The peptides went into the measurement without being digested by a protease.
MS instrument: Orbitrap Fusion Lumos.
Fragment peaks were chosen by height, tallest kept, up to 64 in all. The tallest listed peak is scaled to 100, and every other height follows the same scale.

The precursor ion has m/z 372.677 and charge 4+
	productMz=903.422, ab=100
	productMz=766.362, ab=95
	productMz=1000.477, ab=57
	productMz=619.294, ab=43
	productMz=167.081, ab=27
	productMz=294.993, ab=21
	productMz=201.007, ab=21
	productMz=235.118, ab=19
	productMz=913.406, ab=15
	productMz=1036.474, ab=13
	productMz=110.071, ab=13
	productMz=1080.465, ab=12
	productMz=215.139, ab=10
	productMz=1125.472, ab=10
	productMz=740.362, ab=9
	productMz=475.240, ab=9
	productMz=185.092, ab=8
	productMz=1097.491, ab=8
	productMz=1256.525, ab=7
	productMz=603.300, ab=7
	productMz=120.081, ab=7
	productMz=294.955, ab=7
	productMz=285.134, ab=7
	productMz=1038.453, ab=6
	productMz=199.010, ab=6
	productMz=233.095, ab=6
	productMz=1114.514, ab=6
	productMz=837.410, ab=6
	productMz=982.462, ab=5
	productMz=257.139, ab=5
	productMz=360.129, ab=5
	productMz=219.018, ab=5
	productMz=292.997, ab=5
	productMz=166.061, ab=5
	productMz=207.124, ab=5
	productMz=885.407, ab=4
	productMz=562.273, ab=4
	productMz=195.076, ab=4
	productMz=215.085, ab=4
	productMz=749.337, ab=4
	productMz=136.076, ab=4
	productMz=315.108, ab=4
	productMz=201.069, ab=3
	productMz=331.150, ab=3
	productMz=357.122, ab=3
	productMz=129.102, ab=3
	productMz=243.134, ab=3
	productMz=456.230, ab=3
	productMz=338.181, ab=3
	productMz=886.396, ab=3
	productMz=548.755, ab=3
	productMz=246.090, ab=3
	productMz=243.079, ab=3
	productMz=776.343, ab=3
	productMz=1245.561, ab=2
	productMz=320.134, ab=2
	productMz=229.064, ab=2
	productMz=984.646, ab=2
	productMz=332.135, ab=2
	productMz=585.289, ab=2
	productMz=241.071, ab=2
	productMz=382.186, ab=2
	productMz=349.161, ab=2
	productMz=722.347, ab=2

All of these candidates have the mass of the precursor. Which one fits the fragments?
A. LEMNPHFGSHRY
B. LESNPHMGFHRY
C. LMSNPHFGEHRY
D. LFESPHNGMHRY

LEMNPHFGSHRY, listed as A. The b and y ion matches total 10 for A, 4 for B, 3 for C and 2 for D.

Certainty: secure, 99%
Peaks accounted for: 338.18 -> y2; 475.24 -> y3; 562.27 -> y4; 619.29 -> y5; 766.36 -> y6; 903.42 -> y7; 1000.48 -> y8; 1114.51 -> y9; 1245.56 -> y10; 243.13 -> b2; 749.34 -> y6-NH3; 885.41 -> y7-H2O; 886.40 -> y7-NH3; 982.46 -> y8-H2O; 1097.49 -> y9-NH3; 548.76 -> y9-H2O++; 215.14 -> a2; 207.12 -> internal-PH-CO; 235.12 -> internal-PH; 246.09 -> internal-MN; 257.14 -> internal-HF-CO; 285.13 -> internal-HF; 349.16 -> internal-NPH; 382.19 -> internal-PHF; 110.07 -> immonium H; 120.08 -> immonium F; 136.08 -> immonium Y